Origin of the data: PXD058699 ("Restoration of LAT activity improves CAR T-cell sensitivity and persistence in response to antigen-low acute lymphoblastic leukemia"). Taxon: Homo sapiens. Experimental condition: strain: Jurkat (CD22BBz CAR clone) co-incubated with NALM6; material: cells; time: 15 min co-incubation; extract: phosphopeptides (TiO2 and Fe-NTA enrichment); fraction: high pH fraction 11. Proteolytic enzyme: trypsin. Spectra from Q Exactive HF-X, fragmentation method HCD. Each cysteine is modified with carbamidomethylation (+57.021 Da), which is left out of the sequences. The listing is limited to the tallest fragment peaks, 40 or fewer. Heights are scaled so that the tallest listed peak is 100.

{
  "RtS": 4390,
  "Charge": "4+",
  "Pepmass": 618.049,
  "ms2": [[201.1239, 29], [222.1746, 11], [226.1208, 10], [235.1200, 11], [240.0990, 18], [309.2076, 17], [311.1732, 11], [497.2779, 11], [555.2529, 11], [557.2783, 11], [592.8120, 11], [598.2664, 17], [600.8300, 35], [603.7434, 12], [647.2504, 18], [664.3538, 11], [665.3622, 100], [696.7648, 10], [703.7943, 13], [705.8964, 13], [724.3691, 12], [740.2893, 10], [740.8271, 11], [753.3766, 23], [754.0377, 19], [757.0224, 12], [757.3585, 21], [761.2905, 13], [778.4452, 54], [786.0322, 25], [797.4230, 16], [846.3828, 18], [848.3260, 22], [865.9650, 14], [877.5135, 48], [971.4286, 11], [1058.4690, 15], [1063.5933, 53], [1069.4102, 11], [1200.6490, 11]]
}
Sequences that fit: {"LSSESHHGGS[Phospho]PIHWVLPAGMSAK[Label:2H(4)]": "95%"}
Modifications: phosphorylation on S10 and a SILAC label on K23; Chemical formula: C105H158[2H]4N31O34PS; Cleavages seen: 11 of 22; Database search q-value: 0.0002; Protein match: YTH domain-containing protein 1 (YTHDC1, Q96MU7); Location: 415-437; Protein's organism: Homo sapiens; Neutral mass: 2468.167 Da
Fragment matches: 201.12 [b2], 222.17 [y2], 226.12 [internal PAG], 309.21 [y3], 497.28 [y5], 600.83 [y11++], 665.36 [y7], 703.79 [b13++], 705.90 [y13++], 757.02 [y21+++], 757.36 [y21+++ isotope], 778.45 [y8], 786.03 [y22+++], 797.42 [y16-H3PO4++], 846.38 [b15++], 865.97 [y17-H3PO4++], 877.51 [y9], 1058.47 [b11-H3PO4], 1063.59 [y10], 1200.65 [y11]